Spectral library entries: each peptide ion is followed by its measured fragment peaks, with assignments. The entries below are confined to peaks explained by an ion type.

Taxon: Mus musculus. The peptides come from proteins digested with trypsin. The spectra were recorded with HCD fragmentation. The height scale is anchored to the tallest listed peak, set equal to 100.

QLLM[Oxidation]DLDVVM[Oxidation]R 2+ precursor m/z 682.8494
(101.071, 23%) = a1, (175.119, 53%) = y1, (214.155, 100%) = a2, (224.139, 35%) = b2-H2O, (225.123, 18%) = b2-NH3,
(242.150, 53%) = b2, (338.207, 44%) = b3-NH3, (355.234, 26%) = b3, (376.154, 27%) = LM[Oxidation]D internal, (421.222, 40%) = y3,
(456.293, 29%) = y4-CH4SO, (520.290, 33%) = y4, (571.319, 41%) = y5-CH4SO, (600.270, 18%) = b5-NH3, (635.319, 58%) = y5,
(673.844, 64%) = prec-H2O++, (748.403, 37%) = y6, (799.430, 63%) = y7-CH4SO, (863.429, 70%) = y7, (946.467, 72%) = y8-CH4SO,
(1010.464, 35%) = y8, (1059.550, 65%) = y9-CH4SO, (1123.548, 38%) = y9
Match probability: 0.99

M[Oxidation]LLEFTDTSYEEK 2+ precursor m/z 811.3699
(102.056, 4%) = imm. E, (120.081, 21%) = imm. F, (129.103, 25%) = y1-H2O, (130.087, 9%) = y1-NH3, (136.076, 14%) = imm. Y,
(147.113, 16%) = y1, (197.129, 10%) = b2-CH4SO, (215.139, 4%) = LE-CO internal, (227.176, 4%) = LL internal, (233.132, 100%) = a2,
(243.134, 5%) = LE internal, (258.145, 4%) = y2-H2O, (261.127, 66%) = b2, (276.156, 10%) = y2, (310.212, 19%) = b3-CH4SO,
(374.211, 65%) = b3, (387.188, 10%) = y3-H2O, (405.198, 9%) = y3, (439.256, 3%) = b4-CH4SO, (503.255, 14%) = b4,
(568.263, 12%) = y4, (655.294, 14%) = y5, (756.342, 17%) = y6, (871.369, 17%) = y7, (972.416, 32%) = y8,
(1119.484, 47%) = y9, (1230.517, 11%) = y10-H2O, (1248.528, 49%) = y10, (1361.612, 33%) = y11
Match probability: 0.99